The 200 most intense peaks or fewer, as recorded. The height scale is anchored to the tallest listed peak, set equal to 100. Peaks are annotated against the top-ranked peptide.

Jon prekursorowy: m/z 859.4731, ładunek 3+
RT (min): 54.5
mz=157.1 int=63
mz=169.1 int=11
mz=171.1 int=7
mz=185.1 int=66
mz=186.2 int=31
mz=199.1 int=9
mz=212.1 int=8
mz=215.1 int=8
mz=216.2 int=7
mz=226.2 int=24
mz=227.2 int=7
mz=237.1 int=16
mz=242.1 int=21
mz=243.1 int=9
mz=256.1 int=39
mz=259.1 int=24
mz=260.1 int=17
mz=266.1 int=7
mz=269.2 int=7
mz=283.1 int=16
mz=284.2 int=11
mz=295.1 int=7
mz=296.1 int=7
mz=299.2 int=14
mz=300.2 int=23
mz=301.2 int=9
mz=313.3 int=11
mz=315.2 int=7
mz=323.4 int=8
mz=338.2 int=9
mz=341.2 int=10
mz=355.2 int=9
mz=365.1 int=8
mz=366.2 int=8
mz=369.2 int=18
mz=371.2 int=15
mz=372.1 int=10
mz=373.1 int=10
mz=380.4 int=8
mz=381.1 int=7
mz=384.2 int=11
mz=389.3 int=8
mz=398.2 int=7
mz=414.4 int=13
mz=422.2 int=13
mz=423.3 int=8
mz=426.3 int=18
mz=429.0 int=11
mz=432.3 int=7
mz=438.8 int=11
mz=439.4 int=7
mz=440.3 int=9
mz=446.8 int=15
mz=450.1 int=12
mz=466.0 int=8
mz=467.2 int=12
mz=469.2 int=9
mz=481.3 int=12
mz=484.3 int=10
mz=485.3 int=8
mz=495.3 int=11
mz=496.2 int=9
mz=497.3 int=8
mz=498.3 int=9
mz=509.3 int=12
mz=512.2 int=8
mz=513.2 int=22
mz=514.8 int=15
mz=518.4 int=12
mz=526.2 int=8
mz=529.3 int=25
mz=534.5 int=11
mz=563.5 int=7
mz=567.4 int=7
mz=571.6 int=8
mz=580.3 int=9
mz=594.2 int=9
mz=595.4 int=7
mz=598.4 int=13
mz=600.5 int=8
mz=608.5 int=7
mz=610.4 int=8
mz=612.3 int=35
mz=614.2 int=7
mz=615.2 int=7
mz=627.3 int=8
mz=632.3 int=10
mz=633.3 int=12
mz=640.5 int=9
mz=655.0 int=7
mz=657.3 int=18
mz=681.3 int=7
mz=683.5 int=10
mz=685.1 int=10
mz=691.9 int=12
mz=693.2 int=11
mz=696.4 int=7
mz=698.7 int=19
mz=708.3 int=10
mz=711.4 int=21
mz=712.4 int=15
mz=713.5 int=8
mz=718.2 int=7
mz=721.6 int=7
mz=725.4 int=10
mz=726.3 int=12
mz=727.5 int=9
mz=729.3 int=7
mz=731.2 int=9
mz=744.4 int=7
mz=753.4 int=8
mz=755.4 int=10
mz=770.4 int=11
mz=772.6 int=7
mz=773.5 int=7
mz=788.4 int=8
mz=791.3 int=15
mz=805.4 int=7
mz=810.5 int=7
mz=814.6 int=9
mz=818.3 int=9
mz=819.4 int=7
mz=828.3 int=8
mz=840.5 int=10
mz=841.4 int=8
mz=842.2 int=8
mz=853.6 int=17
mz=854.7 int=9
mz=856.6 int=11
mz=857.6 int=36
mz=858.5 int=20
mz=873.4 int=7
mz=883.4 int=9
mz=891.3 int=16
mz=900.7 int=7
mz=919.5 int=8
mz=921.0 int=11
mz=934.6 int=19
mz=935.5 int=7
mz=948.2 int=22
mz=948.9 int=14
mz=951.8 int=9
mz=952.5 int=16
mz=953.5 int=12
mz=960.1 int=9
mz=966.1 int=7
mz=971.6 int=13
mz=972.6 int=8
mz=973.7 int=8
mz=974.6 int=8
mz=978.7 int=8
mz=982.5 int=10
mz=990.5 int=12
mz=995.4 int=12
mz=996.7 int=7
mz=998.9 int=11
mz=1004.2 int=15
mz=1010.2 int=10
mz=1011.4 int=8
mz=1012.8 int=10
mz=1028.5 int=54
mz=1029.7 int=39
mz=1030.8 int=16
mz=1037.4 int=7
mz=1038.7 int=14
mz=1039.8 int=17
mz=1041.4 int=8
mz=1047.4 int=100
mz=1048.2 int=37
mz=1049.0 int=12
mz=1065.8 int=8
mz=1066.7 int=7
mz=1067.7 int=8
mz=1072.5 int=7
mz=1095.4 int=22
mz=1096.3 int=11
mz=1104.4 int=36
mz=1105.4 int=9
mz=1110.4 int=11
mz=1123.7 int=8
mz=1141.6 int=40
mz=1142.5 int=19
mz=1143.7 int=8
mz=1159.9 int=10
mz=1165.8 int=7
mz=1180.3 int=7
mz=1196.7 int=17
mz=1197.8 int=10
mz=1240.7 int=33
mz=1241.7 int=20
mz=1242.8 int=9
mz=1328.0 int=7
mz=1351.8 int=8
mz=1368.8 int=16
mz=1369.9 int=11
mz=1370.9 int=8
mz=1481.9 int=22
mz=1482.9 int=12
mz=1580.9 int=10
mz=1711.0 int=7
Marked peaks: 389.3 = y3 +ELK | 518.4 = y4 +E | 632.3 = y5 +N | 971.6 = y8 +NPK | 1028.5 = y9 +G | 1141.6 = y10 +L | 1240.7 = y11 +V | 1368.8 = y12 +K | 685.1 = y12^2 | 1481.9 = y13 +L | 1580.9 = y14 +V | 948.2 = y17^2 +NAE | 1047.4 = y19^2 +PT | 1104.4 = y20^2 +N | 1196.7 = y22^2 +GQ | 185.1 = b2 +AL | 242.1 = b3 +G | 484.3 = b5 +QN | 371.2 = y3-H2O | 840.5 = y7-NH3 | 467.2 = b5-NH3 | 157.1 = a2 | 972.6 = y8 isotope | 1029.7 = y9 isotope | 1142.5 = y10 isotope | 1241.7 = y11 isotope | 1369.9 = y12 isotope | 1482.9 = y13 isotope
Candidate: ALGQNPTNAEVLKVLGNPKNEELK
Match confidence: very high, 99%
Modifications: none; Theoretical neutral mass: 2575.3970 Da; Explained intensity: 27%; Bond coverage: 15 of 23; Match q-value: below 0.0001; From protein: Myosin light chain 6B (Myl6b, Q8CI43); Organism: Mus musculus

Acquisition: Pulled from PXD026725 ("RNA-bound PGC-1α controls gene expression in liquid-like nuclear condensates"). The specimen is from Mus musculus. Proteins were digested with trypsin. Fragment m/z values are accurate only to about 0.5.